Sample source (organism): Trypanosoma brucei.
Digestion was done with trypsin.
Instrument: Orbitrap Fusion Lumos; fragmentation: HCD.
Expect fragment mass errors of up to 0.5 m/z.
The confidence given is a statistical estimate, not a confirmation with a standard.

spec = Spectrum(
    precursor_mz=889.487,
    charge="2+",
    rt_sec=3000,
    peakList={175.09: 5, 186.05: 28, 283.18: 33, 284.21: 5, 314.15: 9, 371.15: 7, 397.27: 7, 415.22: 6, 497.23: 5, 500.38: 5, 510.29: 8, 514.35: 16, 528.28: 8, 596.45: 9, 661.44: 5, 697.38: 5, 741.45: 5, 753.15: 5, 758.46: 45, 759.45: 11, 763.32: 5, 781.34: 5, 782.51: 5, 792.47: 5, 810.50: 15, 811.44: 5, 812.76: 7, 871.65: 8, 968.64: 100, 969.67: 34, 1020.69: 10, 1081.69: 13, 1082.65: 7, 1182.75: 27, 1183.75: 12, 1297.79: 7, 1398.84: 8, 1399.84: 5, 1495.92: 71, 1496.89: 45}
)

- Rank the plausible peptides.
  PGKPTDTLPIPFPNQR - very high

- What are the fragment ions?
  y1 = 175.09; y4 = 514.35; y5 = 661.44; y6 = 758.46; y7 = 871.65; y8 = 968.64; y9 = 1081.69; y10 = 1182.75; y11 = 1297.79; y12 = 1398.84; y13 = 1495.92; y14 2+ = 812.76; b3 = 283.18; b6 = 596.45; b7 = 697.38; b8 = 810.50; b10 = 1020.69; y4-NH3 = 497.23; y6-NH3 = 741.45; b8-H2O = 792.47; y6 isotope = 759.45; b8 isotope = 811.44; y8 isotope = 969.67; y9 isotope = 1082.65; y10 isotope = 1183.75; y12 isotope = 1399.84; y13 isotope = 1496.89